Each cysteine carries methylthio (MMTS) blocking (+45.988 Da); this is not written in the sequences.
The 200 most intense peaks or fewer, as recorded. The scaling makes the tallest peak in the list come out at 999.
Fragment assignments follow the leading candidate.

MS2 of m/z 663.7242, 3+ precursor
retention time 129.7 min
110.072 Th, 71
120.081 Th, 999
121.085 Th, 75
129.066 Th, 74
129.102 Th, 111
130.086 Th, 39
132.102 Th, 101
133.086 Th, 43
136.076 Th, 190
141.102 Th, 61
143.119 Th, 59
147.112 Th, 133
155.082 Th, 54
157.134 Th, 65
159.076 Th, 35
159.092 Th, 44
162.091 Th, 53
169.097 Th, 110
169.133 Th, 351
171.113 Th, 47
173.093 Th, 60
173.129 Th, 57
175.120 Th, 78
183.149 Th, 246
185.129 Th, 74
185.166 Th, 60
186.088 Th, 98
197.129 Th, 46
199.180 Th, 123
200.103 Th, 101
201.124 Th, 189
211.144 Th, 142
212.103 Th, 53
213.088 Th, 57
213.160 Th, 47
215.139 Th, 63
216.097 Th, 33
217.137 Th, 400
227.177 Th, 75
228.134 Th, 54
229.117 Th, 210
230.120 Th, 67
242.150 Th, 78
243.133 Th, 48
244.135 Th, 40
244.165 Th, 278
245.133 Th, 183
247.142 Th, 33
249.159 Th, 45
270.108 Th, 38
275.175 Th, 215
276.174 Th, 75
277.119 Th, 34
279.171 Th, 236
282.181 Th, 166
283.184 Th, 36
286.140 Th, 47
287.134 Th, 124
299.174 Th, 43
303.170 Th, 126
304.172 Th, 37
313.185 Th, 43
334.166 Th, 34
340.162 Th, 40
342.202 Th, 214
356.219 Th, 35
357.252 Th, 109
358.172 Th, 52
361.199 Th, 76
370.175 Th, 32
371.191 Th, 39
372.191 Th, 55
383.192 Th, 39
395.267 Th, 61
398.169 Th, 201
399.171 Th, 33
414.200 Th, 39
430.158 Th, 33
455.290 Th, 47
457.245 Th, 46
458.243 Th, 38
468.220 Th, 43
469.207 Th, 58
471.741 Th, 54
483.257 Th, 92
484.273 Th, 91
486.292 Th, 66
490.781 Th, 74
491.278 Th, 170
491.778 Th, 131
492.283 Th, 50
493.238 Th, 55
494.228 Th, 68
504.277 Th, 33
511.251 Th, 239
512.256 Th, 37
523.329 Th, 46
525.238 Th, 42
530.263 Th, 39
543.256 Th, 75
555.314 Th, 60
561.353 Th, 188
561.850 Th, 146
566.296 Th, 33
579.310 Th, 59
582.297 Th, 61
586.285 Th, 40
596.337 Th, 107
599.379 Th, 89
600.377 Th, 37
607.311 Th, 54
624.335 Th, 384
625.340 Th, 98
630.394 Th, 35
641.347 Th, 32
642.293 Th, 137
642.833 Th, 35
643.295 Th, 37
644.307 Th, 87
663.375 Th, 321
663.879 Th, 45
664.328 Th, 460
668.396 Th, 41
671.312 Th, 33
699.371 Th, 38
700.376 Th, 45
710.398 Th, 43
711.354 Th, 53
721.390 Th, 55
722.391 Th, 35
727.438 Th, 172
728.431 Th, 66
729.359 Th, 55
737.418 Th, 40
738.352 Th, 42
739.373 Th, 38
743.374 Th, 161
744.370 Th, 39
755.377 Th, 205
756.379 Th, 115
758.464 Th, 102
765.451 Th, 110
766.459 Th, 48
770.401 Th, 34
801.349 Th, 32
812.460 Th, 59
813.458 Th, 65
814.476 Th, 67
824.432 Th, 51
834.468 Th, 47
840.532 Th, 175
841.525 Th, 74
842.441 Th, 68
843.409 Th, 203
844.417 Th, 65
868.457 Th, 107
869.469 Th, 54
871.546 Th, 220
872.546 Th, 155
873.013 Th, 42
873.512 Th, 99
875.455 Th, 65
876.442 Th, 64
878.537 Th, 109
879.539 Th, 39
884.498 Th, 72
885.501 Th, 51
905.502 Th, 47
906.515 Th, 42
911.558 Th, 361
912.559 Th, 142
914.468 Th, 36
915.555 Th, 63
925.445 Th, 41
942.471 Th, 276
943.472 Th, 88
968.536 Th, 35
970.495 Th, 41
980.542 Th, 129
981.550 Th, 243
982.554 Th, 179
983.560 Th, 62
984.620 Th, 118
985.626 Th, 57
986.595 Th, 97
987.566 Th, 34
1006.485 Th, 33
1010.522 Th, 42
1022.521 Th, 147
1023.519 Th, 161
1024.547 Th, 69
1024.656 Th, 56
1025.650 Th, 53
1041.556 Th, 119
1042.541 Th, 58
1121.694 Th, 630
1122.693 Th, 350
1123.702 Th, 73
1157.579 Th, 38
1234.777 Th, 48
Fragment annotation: y1 +K (147.112), y2 +P (244.165), y3 +L (357.252), y4 +E (486.292), y5 +L (599.379), y6 +Q (727.438), y7 +I (840.532), y8 +A (911.558), y9 +I (1024.656), y10 +P (1121.694), y10(2+) (561.353), y11 +L (1234.777), y16(2+) (873.013), b2 +LM (245.133), b6 (642.293), b7 +L (755.377), b8 +L (868.457), y1-H2O (129.102), y1-NH3 (130.086), y6-NH3 (710.398), y14-NH3(2+) (758.464), b7-NH3 (738.352), a2 (217.137), internal PDG (270.108), internal PIA (282.181), internal GQL (299.174), internal AIQ (313.185), internal LEL (356.219), internal QLE (371.191), internal LPIA (395.267), internal PDGQ (398.169), internal DGQL (414.200), internal PDGQL (511.251), internal PIAIQ (523.329), internal PDGQLL (624.335), internal PIA 13C (283.184), internal PDGQ 13C (399.171), internal PDGQL 13C (512.256), y10(2+) 13C (561.850), y5 13C (600.377), internal PDGQLL 13C (625.340), b6 13C (643.295), b7 13C (756.379), y8 13C (912.559), y10 13C (1122.693), y10 13C2 (1123.702)
Top candidate: LMPDGQLLPIAIQLELPK, firm
Calculated mass: 1988.1380 Da | Mass error: +6.4 ppm | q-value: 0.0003 | Taxon: Rattus norvegicus

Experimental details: The origin of the sample is Rattus norvegicus. The sample: strain: BXH6 recombinant inbred; material: liver; genotype: wild type. Cleavage enzyme: trypsin. Instrument and fragmentation method: Orbitrap Exploris 480, HCD.